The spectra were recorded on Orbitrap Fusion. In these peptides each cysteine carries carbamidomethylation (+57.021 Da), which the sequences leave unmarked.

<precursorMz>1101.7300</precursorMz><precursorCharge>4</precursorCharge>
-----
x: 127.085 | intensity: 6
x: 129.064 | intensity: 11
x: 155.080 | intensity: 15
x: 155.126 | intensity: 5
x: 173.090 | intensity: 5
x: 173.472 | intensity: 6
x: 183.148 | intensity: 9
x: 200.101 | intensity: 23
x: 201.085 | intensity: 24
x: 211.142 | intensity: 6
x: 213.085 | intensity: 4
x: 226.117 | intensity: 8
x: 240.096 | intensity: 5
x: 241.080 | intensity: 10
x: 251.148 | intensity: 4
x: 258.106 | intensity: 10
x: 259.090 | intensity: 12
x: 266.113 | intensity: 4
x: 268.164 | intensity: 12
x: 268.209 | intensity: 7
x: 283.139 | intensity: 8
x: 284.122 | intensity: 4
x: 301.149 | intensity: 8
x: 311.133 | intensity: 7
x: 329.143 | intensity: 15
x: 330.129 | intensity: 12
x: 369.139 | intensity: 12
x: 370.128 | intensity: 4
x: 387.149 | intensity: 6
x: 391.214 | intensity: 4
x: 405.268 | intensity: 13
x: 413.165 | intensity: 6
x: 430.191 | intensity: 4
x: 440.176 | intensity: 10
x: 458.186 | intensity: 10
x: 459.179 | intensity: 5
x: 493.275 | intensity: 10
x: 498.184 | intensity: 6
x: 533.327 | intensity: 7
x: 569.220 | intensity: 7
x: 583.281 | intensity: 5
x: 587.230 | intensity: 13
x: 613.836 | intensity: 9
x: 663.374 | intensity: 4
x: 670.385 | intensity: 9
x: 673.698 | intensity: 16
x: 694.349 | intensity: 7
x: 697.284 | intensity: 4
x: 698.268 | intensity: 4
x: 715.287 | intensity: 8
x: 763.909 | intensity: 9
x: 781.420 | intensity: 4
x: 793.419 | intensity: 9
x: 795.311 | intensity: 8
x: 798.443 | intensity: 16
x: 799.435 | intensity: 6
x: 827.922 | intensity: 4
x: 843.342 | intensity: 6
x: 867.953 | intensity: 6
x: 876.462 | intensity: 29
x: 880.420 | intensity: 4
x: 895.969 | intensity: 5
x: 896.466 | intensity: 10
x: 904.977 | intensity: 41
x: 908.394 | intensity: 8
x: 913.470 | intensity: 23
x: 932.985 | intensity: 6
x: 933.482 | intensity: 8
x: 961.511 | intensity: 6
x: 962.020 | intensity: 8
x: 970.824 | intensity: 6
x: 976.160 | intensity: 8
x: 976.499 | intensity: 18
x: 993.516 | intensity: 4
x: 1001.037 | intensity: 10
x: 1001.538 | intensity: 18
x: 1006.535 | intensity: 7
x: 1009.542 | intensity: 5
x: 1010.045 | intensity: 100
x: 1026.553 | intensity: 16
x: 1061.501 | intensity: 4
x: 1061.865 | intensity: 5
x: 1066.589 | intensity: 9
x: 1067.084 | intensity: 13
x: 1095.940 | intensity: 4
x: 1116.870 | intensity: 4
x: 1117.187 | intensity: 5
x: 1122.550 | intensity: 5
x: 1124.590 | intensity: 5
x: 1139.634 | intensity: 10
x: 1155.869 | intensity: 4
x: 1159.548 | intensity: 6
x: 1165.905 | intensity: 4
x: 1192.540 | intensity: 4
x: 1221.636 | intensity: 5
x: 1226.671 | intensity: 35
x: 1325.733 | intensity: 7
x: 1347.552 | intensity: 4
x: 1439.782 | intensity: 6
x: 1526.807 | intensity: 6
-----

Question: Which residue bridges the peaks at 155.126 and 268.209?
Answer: The separation is 113.083, consistent with leucine or isoleucine (L/I) at residue mass 113.084.

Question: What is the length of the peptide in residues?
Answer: The peptide is 39 residues long.

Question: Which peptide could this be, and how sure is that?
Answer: GAAEEEQQDS(+79.97)GS(+79.97)EPR(+10.01)GDEDDIPLGPQSNVSLLDQHQHLK(+8.01)
P(correct): 0.99

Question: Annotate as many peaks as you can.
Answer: 155.126 y1 | 268.209 y2 | 405.268 y3 | 533.327 y4 | 670.385 y5 | 798.443 y6 | 913.470 y7 | 1026.553 y8 | 1139.634 y9 | 1226.671 y10 | 613.836 y10(2+) | 1325.733 y11 | 663.374 y11(2+) | 1439.782 y12 | 1526.807 y13 | 763.909 y13(2+) | 876.462 y15(2+) | 904.977 y16(2+) | 961.511 y17(2+) | 1010.045 y18(2+) | 673.698 y18(3+) | 1066.589 y19(2+) | 976.160 y26(3+) | 129.064 b2 | 200.101 b3 | 329.143 b4 | 458.186 b5 | 587.230 b6 | 715.287 b7 | 843.342 b8 | 781.420 y6-17 | 391.214 y6-17(2+) | 867.953 y15-17(2+) | 895.969 y16-18(2+) | 1001.037 y18-18(2+) | 1001.538 y18-17(2+) | 311.133 b4-18 | 440.176 b5-18 | 569.220 b6-18 | 697.284 b7-18 | 698.268 b7-17 | 301.149 a4 | 430.191 a5 | 127.085 int(GP-28) | 155.080 int(GP) | 173.090 int(AE-28) | 183.148 int(IP-28) | 201.085 int(AE) | 211.142 int(IP) | 226.117 int(PQ) | 240.096 int(EQ-18) | 241.080 int(EE-18) | 251.148 int(HL) | 258.106 int(EQ) | 259.090 int(EE) | 268.164 int(PLG) | 283.139 int(GPQ) | 330.129 int(AEE) | 369.139 int(EEQ-18) | 387.149 int(EEQ) | 493.275 int(PLGPQ) | 799.435 y6 M+1 | 896.466 y16-18(2+) M+1 | 962.020 y17(2+) M+1 | 976.499 y26(3+) M+1 | 1067.084 y19(2+) M+1

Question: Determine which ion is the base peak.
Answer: The ion at m/z 1010.045 is y18(2+), corresponding to the last 18 residues (PLGPQSNVSLLDQHQHLK), charge 2+.